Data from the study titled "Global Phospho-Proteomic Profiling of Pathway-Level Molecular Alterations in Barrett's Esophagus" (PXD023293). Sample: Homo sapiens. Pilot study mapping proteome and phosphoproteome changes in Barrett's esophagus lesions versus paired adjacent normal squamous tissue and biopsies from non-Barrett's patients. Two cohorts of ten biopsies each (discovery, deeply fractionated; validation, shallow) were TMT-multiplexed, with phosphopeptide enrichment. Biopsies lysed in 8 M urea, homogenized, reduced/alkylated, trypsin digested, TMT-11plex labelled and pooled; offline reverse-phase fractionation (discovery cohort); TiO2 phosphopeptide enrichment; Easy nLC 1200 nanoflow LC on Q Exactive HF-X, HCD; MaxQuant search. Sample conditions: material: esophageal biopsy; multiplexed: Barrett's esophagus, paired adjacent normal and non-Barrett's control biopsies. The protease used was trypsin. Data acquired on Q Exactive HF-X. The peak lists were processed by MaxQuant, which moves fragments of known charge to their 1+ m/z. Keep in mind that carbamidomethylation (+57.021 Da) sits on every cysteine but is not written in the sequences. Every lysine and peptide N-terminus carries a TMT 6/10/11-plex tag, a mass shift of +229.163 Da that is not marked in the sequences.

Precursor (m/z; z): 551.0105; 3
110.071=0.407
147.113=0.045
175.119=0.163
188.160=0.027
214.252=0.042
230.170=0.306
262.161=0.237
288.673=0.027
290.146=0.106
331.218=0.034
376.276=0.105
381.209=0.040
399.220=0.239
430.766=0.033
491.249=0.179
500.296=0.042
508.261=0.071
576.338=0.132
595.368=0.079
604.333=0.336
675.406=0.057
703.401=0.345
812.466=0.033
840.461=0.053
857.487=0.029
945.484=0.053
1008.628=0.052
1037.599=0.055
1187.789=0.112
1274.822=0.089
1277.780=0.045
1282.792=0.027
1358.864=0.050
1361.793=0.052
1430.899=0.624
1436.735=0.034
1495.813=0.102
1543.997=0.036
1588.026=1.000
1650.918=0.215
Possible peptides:
1. M[Oxidation]SAAQALKK 90%
Theoretical neutral mass: 1650.0107 Da
Bond coverage: 3 of 8
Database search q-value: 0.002
Protein: Plectin (PLEC, Q15149)
Species: Homo sapiens
Neutral mass: 1650.010 Da
Fragment assignments: 376.276 = y1, 1187.789 = y7, 1274.822 = y8, 230.170 = tag ion